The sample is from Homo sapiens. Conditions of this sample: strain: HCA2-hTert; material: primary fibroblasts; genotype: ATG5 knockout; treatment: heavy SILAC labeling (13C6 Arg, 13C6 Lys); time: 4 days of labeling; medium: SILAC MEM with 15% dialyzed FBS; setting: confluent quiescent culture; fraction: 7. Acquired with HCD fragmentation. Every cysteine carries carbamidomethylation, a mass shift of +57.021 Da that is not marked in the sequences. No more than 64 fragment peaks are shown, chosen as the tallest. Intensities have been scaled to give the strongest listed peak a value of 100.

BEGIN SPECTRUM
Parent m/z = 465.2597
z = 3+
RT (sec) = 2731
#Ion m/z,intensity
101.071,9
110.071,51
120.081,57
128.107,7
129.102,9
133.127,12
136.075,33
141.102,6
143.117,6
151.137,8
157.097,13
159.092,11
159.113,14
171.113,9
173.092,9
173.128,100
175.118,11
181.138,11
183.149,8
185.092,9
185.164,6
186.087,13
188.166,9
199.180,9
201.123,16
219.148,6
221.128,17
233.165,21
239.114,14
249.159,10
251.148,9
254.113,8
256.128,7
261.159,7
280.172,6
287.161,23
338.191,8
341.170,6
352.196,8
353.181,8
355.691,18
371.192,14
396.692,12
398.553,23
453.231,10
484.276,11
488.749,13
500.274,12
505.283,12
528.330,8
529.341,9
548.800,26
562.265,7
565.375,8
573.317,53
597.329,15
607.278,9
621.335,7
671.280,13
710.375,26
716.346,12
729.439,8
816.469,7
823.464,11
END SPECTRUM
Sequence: SIPSSVIHPAMVR [99%]
Modified residues: none | Calculated mass: 1392.7548 Da | Precursor error: +1.8 ppm | Explained intensity: 44% | Bond coverage: 7 of 12
Matched peaks: Imm-H (110.071), a2 (173.128), y1 (175.118), b2 (201.123), y5++ (287.161), y6++ (355.691), int(PSSV) (371.192), y11+++ (398.553), int(PSSVI) (484.276), y9++ (505.283), y10++ (548.800), y5 (573.317), y11++ (597.329), int(PSSVIH) (621.335), y6 (710.375), y7 (823.464)